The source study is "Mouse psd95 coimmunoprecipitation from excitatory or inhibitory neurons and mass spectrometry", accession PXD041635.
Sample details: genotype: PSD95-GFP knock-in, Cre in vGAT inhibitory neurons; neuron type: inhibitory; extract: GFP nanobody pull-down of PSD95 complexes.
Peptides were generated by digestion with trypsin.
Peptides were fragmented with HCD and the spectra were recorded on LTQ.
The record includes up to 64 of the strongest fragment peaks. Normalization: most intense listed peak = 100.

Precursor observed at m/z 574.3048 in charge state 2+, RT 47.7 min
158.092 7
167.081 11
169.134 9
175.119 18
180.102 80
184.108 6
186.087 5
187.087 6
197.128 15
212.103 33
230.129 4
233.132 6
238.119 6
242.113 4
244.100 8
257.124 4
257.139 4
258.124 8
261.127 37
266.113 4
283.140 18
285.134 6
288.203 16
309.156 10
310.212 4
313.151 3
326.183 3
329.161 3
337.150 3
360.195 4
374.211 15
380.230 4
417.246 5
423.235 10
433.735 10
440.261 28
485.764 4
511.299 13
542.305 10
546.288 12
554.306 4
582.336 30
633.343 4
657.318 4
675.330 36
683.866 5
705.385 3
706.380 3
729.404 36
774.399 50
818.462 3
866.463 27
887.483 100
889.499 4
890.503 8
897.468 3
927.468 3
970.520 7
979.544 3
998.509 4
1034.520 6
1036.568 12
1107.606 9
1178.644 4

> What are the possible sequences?
LM(ox)LVEEELR, 0.99

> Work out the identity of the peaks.
887.483: y(7); 774.399: y(6); 261.127: b(2); 675.330: y(5); 175.119: y(1); 288.203: y(2); 197.128: b(2)-CH4SO; 374.211: b(3); 546.288: y(4); 542.305: precursor-CH4SO++; 970.520: y(8)-CH4SO; 158.092: y(1)-NH3; 233.132: a(2); 1034.520: y(8); 417.246: y(3); 310.212: b(3)-CH4SO; 360.195: int(M(ox)LV); 657.318: y(5)-H2O; 329.161: y(5)-H2O++

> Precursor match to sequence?
Error -0.4 ppm vs. calculated m/z 574.3050.

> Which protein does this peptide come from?
Ras/Rap GTPase-activating protein SynGAP (Syngap1, F6SEU4), residues 1263 to 1271.

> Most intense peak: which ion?
What appears at m/z 887.483 is y(7), namely the last 7 residues (LVEEELR), charge 1+.

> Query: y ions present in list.
y1, y2, y3, y4, y5, y6, y7 and y8.